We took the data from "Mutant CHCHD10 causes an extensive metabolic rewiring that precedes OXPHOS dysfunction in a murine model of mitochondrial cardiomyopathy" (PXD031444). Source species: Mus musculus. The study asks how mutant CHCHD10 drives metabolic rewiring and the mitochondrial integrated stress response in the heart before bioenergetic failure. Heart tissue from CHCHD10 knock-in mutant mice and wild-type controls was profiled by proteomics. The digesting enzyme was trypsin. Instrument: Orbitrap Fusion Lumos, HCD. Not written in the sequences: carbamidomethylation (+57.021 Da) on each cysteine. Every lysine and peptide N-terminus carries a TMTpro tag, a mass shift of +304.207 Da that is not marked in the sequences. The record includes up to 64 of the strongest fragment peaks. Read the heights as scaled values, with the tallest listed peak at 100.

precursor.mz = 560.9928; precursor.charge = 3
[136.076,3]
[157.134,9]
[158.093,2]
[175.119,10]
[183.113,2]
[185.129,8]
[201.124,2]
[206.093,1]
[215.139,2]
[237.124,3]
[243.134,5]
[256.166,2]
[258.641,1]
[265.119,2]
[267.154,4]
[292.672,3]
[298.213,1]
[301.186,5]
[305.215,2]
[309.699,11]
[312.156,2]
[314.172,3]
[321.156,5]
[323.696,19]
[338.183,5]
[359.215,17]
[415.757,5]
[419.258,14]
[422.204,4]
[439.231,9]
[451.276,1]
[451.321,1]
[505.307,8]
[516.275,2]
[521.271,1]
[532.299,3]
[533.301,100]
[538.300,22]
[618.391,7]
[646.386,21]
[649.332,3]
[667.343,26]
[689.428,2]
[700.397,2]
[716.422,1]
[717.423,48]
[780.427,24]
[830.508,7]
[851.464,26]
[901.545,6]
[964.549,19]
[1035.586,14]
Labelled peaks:
175.119	y1 +R
338.183	y2 +Y
439.231	y3 +T
538.300	y4 +V
667.343	y5 +E
780.427	y6 +L
851.464	y7 +A
964.549	y8 +L
1035.586	y9 +A
419.258	b1 +N
533.301	b2 +N
646.386	b3 +I
717.423	b4 +A
830.508	b5 +L
901.545	b6 +A
158.093	y1-NH3
321.156	y2-NH3
422.204	y3-NH3
521.271	y4-NH3
649.332	y5-H2O
516.275	b2-NH3
700.397	b4-NH3
505.307	a2
618.391	a3
689.428	a4
157.134	internal IA-CO
183.113	internal VT-H2O
185.129	internal IA
201.124	internal VT
215.139	internal LE-CO
237.124	internal TY-CO
243.134	internal LE
256.166	internal ALA
265.119	internal TY
298.213	internal IAL
314.172	internal ALE
136.076	imm Y
305.215	tag ion
What it could be:
1) NNIALALEVTYR [confident]
Monoisotopic mass: 1679.9531 Da
Precursor error: +2.1 ppm
Taxon: Mus musculus
Precursor neutral mass: 1679.957 Da
Stretches of unproven order: none